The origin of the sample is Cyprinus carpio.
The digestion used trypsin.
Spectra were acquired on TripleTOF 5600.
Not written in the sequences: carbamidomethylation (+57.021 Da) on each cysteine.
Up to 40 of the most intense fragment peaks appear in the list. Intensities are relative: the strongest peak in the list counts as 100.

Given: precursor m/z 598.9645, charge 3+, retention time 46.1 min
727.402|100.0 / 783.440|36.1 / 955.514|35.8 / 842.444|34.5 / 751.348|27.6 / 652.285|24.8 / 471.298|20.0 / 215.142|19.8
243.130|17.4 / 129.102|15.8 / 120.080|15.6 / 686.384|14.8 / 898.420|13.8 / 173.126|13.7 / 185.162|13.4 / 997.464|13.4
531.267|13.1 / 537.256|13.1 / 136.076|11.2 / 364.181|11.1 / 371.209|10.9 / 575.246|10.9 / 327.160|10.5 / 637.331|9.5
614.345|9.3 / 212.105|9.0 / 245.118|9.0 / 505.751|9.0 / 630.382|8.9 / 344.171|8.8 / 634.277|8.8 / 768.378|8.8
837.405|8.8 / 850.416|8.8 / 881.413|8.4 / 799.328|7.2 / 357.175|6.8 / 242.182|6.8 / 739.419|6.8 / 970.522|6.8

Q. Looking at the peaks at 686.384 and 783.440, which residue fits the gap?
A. Peak-to-peak difference 97.056; matches proline (P), residue mass 97.053.

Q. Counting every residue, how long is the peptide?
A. It contains 15 residues.

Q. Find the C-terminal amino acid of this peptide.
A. K, lysine.

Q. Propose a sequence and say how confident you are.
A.
- KCTFDVFNPTNPNIK (0.99)

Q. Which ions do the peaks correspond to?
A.
120.080  Imm-F
129.102  y1-H2O
471.298  y4
537.256  b4
634.277  b5-H2O
652.285  b5
686.384  y6
751.348  b6
783.440  y7
898.420  b7

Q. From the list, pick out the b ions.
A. b4, b5, b6 and b7.

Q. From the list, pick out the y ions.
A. y4, y6 and y7.

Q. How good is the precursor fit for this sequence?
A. Against the calculated m/z of 598.9663, the error is -3.0 ppm.